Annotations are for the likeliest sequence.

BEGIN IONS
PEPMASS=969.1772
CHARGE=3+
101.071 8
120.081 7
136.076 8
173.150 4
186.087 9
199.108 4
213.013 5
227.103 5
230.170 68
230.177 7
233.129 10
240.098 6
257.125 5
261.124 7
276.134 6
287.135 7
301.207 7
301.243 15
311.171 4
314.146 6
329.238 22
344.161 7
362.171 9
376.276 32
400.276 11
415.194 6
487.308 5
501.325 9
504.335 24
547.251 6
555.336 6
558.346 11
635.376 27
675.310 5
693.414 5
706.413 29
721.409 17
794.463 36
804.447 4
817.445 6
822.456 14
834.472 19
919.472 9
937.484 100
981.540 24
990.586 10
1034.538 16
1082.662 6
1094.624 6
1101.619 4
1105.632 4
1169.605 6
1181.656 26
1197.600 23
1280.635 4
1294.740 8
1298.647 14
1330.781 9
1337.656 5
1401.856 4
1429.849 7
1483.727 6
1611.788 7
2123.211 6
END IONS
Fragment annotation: y1 +K(+229.16) at 376.276, y2 +Q at 504.335, y3 +M at 635.376, y4 +A at 706.413, y5 +Q at 834.472, y6 +F at 981.540, y7 +L at 1094.624, y8 +S at 1181.656, y9 +I at 1294.740, y12++ +GQQ at 804.447, b1 +(+229.16)-A at 301.207, b2 +V at 400.276, b3 +T at 501.325, b4 +G at 558.346, b5 +Y at 721.409, b6 +T at 822.456, b7 +D at 937.484, b8 +P at 1034.538, b9 +Y at 1197.600, b10 +T at 1298.647, b12 +GQ at 1483.727, b13 +Q at 1611.788, y2-NH3 at 487.308, y5-NH3 at 817.445, b7-H2O at 919.472, b10-H2O at 1280.635, b11-H2O at 1337.656, a5 at 693.414, a6 at 794.463, a9 at 1169.605, internal GQ at 186.087, internal PY-CO at 233.129, internal QQ at 257.125, internal PY at 261.124, internal FQ at 276.134, internal TGQ at 287.135, internal GQQ at 314.146, internal PYT-H2O at 344.161, internal PYT at 362.171, internal TGQQ at 415.194, internal PYTGQ at 547.251, internal PYTGQQ at 675.310, imm. Q at 101.071, imm. F at 120.081, imm. Y at 136.076, intact tag at 230.170
Hits:
* (+229.16)-AVTGYTDPYTGQQISLFQAMQK(+229.16) 0.99
Chemical formula: C125[13C]8H207N29[15N]2O39S
Monoisotopic mass: 2904.5097 Da
Share of listed intensity explained: 84%
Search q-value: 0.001
Taxon: Homo sapiens
Order not fixed by the main ion series: G11-Q12

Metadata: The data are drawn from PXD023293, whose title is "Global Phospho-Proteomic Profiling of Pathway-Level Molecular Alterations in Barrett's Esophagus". Taxon: Homo sapiens. Sample details: material: esophageal biopsy; multiplexed: Barrett's esophagus, paired adjacent normal and non-Barrett's control biopsies. Enzyme: trypsin. Acquired on Q Exactive HF-X. Processing: isotope clusters collapsed and converted to charge 1; other peaks left as measured.